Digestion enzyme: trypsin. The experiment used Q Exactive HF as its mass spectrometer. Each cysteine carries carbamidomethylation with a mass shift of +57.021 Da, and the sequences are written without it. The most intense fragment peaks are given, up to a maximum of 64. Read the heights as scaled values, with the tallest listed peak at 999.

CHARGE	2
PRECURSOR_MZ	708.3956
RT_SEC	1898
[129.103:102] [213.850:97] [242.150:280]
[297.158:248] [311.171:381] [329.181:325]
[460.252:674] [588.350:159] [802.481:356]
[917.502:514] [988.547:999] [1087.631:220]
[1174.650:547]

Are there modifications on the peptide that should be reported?
No, none.

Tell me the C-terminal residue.
R, that is, arginine.

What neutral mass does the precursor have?
1414.777 Da, found by subtracting 1.00728 from the m/z and multiplying the difference by 2.

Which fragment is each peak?
460.252 y4; 588.350 y5 +K; 802.481 y7 +TI; 917.502 y8 +D; 988.547 y9 +A; 1087.631 y10 +V; 1174.650 y11 +S; 242.150 b3 +GAI; 329.181 b4 +S; 311.171 b4-H2O

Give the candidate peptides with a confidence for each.
GAISVADTIKPTSR, probability 0.99

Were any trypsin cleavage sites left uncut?
Count: 0.

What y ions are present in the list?
y4, y5, y7, y8, y9, y10 and y11.